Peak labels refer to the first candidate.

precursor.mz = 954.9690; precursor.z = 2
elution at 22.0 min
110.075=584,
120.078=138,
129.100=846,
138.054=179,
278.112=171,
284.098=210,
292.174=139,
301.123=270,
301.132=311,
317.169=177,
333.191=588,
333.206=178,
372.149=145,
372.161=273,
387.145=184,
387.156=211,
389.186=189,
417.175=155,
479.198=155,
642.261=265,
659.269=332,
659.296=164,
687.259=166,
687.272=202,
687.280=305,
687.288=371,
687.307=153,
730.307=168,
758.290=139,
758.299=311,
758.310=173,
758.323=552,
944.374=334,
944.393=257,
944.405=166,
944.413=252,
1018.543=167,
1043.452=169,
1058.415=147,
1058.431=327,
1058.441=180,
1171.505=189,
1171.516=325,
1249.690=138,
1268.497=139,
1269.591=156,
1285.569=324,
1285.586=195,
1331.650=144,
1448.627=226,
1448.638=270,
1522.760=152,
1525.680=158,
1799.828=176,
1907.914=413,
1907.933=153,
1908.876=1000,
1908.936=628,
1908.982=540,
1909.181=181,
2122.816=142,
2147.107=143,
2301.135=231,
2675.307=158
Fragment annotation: 129.100 [a2]; 333.191 [y2]; 372.161 [internal-YHA]; 387.156 [b4]; 659.269 [a6]; 687.272 [b6]; 730.307 [a7]; 758.310 [b7]; 944.393 [b8]; 1058.431 [b9]; 1171.516 [b10]; 1285.569 [b11]; 1448.627 [b12]; 1522.760 [y11]
Top candidate: VGDDYHAWNINYKKW
Assignment confidence: very high, 99%
Close rivals: none
Modified residues: none
Chemical formula: C90H121N23O24
Calculated monoisotopic mass: 1907.8955 Da
Precursor error: +14.6 ppm
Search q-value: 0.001
From protein: Voltage-gated hydrogen channel 1 (HVCN1, Q96D96)
Taxon: Homo sapiens
Precursor neutral mass: 1907.923 Da

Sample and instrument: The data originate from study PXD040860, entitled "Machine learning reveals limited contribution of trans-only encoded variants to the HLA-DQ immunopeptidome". The sample analysed here came from Homo sapiens. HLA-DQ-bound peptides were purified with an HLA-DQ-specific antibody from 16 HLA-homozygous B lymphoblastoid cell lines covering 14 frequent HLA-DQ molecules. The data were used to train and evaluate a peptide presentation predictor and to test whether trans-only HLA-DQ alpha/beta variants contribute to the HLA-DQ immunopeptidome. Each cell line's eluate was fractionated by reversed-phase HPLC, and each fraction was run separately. Experimental condition: run type: fraction series; strain: IHW09100; material: HLA-homozygous B lymphoblastoid cells; medium: RPMI with 15% fetal bovine serum and sodium pyruvate; extract: HLA-DQ-bound peptides (SPVL3 antibody affinity eluate); fraction: RP-HPLC fraction 22. Undigested sample; no protease applied. Measurements were performed with TripleTOF 5600 as the instrument.